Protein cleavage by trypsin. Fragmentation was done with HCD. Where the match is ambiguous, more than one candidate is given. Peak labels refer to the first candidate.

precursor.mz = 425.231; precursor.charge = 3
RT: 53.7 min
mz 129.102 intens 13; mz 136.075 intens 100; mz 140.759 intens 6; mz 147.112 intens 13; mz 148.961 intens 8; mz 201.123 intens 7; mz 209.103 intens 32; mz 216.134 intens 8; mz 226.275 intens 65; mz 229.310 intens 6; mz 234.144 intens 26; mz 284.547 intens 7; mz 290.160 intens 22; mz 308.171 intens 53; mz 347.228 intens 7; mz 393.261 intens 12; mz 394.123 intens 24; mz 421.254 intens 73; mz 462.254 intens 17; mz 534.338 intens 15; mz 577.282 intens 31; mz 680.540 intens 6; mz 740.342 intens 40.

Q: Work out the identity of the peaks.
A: y1-H2O 129.102, imm Y 136.075, y1 147.112, internal-LS 201.123, b2 209.103, y2-H2O 216.134, y2 234.144, b3-H2O 290.160, b3 308.171, y3 347.228, a4 393.261, internal-YDD 394.123, b4 421.254, y4 462.254, b5 534.338, y5 577.282, y6 740.342

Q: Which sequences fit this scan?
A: HAVIIYDDLSK, probability 99%

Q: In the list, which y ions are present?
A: y1, y2, y3, y4, y5 and y6.

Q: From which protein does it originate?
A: ATP synthase subunit alpha (atpA, Q96550, Chlamydomonas reinhardtii), residues 326 to 336.

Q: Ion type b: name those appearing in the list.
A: b2, b3, b4 and b5.